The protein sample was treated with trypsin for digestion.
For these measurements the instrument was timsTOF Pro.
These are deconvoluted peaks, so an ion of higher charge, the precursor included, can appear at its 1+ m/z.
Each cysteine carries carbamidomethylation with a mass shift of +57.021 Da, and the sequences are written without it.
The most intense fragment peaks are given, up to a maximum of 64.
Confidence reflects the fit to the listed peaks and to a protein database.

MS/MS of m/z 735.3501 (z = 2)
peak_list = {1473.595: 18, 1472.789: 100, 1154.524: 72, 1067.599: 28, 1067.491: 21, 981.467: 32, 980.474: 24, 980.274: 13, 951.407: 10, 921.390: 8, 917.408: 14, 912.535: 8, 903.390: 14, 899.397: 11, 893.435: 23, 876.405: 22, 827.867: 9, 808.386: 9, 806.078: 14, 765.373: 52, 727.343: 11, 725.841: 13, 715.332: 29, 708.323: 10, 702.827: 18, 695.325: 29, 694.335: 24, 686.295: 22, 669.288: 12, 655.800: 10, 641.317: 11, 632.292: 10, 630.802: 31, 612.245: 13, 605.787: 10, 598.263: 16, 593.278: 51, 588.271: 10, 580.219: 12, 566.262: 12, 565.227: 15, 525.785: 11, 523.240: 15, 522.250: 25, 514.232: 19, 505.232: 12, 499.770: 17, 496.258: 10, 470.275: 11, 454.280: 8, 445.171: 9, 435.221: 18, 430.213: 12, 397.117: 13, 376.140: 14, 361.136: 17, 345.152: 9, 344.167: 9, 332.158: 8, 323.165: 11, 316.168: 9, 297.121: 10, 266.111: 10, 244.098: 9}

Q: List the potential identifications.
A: {"ALMSSSQATASSSNK": 0.99}

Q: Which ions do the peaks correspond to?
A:
  316.168 b3
  435.221 y4
  505.232 y5-NH3
  522.250 y5
  593.278 y6
  694.335 y7
  765.373 y8
  876.405 y9-NH3
  893.435 y9
  980.474 y10
  1067.491 y11
  1154.524 y12

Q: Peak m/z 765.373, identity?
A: m/z 765.373, ion y8, the last 8 residues (ATASSSNK), charge 1+.

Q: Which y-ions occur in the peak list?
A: y4, y5, y6, y7, y8, y9, y10, y11 and y12.

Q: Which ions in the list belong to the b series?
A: b3.

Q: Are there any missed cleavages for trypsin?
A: Zero.